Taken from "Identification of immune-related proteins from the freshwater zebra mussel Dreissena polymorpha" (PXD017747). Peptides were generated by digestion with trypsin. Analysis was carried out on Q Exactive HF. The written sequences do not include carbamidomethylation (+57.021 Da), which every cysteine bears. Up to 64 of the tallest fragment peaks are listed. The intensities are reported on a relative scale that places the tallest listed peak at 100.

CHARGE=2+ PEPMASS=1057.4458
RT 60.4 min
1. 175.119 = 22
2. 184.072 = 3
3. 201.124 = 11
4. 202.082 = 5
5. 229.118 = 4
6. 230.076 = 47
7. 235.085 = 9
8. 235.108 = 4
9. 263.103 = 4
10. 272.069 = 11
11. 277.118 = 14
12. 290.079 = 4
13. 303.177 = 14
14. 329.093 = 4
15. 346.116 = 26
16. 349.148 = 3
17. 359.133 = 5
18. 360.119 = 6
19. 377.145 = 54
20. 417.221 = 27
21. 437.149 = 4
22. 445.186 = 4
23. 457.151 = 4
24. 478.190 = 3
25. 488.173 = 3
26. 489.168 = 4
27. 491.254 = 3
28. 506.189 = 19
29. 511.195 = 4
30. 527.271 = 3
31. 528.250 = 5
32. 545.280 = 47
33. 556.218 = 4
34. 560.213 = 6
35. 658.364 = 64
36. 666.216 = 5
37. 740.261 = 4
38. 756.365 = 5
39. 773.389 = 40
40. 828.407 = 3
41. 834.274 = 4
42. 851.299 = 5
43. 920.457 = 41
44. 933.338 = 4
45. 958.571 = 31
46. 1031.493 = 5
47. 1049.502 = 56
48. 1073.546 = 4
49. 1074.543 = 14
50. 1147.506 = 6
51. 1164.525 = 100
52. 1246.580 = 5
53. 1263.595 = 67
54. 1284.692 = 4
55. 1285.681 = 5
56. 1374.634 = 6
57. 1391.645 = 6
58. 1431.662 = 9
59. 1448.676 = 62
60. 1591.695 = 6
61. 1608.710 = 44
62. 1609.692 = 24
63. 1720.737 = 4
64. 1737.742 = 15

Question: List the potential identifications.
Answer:
#1 NDFECGQVDEFDIQNQR 99%

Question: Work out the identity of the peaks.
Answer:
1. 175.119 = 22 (y(1))
2. 184.072 = 3 (n/a)
3. 201.124 = 11 (int. DI-CO)
4. 202.082 = 5 (a(2))
5. 229.118 = 4 (int. DI)
6. 230.076 = 47 (b(2))
7. 235.085 = 9 (n/a)
8. 235.108 = 4 (int. DF-CO)
9. 263.103 = 4 (int. DF)
10. 272.069 = 11 (int. EC-H2O)
11. 277.118 = 14 (int. FE)
12. 290.079 = 4 (int. EC)
13. 303.177 = 14 (y(2))
14. 329.093 = 4 (n/a)
15. 346.116 = 26 (int. CGQ)
16. 349.148 = 3 (a(3))
17. 359.133 = 5 (b(3)-H2O)
18. 360.119 = 6 (b(3)-NH3)
19. 377.145 = 54 (b(3))
20. 417.221 = 27 (y(3))
21. 437.149 = 4 (int. FEC)
22. 445.186 = 4 (int. CGQV)
23. 457.151 = 4 (n/a)
24. 478.190 = 3 (a(4))
25. 488.173 = 3 (b(4)-H2O)
26. 489.168 = 4 (n/a)
27. 491.254 = 3 (n/a)
28. 506.189 = 19 (b(4))
29. 511.195 = 4 (n/a)
30. 527.271 = 3 (y(4)-H2O)
31. 528.250 = 5 (y(4)-NH3)
32. 545.280 = 47 (y(4))
33. 556.218 = 4 (n/a)
34. 560.213 = 6 (n/a)
35. 658.364 = 64 (y(5))
36. 666.216 = 5 (b(5))
37. 740.261 = 4 (n/a)
38. 756.365 = 5 (y(6)-NH3)
39. 773.389 = 40 (y(6))
40. 828.407 = 3 (n/a)
41. 834.274 = 4 (b(7)-NH3)
42. 851.299 = 5 (b(7))
43. 920.457 = 41 (y(7))
44. 933.338 = 4 (b(8)-NH3)
45. 958.571 = 31 (n/a)
46. 1031.493 = 5 (y(8)-H2O)
47. 1049.502 = 56 (y(8))
48. 1073.546 = 4 (n/a)
49. 1074.543 = 14 (n/a)
50. 1147.506 = 6 (y(9)-NH3)
51. 1164.525 = 100 (y(9))
52. 1246.580 = 5 (y(10)-NH3)
53. 1263.595 = 67 (y(10))
54. 1284.692 = 4 (n/a)
55. 1285.681 = 5 (n/a)
56. 1374.634 = 6 (y(11)-NH3)
57. 1391.645 = 6 (y(11))
58. 1431.662 = 9 (y(12)-NH3)
59. 1448.676 = 62 (y(12))
60. 1591.695 = 6 (y(13)-NH3)
61. 1608.710 = 44 (y(13))
62. 1609.692 = 24 (n/a)
63. 1720.737 = 4 (y(14)-NH3)
64. 1737.742 = 15 (y(14))

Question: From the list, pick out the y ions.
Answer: y1, y2, y3, y4, y5, y6, y7, y8, y9, y10, y11, y12, y13 and y14.